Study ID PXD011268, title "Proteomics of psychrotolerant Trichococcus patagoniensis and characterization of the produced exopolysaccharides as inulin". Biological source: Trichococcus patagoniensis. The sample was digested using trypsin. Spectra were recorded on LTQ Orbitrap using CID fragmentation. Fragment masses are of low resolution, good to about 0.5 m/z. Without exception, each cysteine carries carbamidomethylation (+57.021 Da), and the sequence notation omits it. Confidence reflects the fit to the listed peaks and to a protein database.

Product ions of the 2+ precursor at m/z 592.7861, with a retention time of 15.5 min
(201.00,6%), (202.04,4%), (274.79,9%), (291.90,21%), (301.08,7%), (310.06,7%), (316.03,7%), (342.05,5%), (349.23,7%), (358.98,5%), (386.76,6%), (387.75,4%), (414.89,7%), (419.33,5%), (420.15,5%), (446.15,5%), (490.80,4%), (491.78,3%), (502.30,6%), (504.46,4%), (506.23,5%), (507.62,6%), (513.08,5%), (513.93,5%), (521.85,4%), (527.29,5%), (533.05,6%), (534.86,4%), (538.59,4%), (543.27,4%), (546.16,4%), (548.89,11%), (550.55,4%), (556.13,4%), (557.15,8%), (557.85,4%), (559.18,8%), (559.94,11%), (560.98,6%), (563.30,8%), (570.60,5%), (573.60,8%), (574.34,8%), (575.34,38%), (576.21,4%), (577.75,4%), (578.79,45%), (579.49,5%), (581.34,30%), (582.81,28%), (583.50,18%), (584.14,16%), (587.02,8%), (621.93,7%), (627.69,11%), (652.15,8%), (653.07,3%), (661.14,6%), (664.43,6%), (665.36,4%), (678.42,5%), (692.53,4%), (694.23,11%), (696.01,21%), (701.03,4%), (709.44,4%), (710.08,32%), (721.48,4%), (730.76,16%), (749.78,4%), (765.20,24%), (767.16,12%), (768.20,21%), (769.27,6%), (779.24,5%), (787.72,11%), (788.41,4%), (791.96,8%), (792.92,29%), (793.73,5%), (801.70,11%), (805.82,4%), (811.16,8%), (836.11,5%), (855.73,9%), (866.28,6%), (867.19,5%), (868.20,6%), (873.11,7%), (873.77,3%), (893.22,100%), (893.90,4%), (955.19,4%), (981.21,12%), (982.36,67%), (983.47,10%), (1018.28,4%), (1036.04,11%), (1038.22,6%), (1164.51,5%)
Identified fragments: y9 = 893.22 | y7 = 765.20 | b2 = 291.90 | precursor-18(2+) = 583.50 | y6 = 694.23 | b2-17 = 274.79 | y5 = 563.30 | b10 = 1038.22 | b4 = 420.15 | y5-17 = 546.16
Match: YQGAAMTTVDK
How sure: fairly confident, 95%
Competing matches: none
Elemental formula: C50H81N13O18S; Monoisotopic mass: 1183.5543 Da; Matched intensity: 20%; Cleavages seen: 5 of 10; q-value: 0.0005; Source protein: Formate/nitrite transporter FocA (FNT family) (C8U37_101174, A0A2T5IR80); Position in protein: 5-15; Observed mass: 1183.558 Da